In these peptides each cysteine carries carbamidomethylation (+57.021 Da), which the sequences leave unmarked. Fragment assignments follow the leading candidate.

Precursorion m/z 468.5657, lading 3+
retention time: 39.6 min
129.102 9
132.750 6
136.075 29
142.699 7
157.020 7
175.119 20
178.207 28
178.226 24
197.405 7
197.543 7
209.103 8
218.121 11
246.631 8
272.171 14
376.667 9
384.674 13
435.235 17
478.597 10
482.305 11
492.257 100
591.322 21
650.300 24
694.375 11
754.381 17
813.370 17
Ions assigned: {"175.119": "y1+", "435.235": "y3+", "218.121": "y3++", "492.257": "y4+", "246.631": "y4++", "591.322": "y5+", "754.381": "y6+", "650.300": "b7+", "813.370": "b8+", "209.103": "internal-HA", "136.075": "imm(Y)"}
Best hit: GGAQHAQYVGPYR (0.90)
Modifications: none | Chemical formula: C62H90N20O18 | Calculated monoisotopic mass: 1402.6742 Da | Precursor error: +0.8 ppm | Matched intensity: 63% | Cleavages seen: 5 of 12 | Protein match: Serine/threonine-protein kinase BRSK2 (BRSK2, Q8IWQ3) | Measured neutral mass: 1402.675 Da | Residues the ladder does not order: G1-Q7, P11-Y12

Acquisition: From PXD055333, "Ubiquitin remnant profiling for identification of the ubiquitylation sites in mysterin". The sample is from Homo sapiens. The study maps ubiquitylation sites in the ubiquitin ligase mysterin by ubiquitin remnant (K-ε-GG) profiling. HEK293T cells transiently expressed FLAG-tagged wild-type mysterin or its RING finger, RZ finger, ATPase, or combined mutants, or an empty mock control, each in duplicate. Experimental condition: strain: HEK293T; material: cells; genotype: mysterin RING finger mutant (H4014N) overexpression; extract: K-ε-GG ubiquitin remnant peptide enrichment. The protease here was trypsin. Measured on Orbitrap Fusion Lumos (HCD).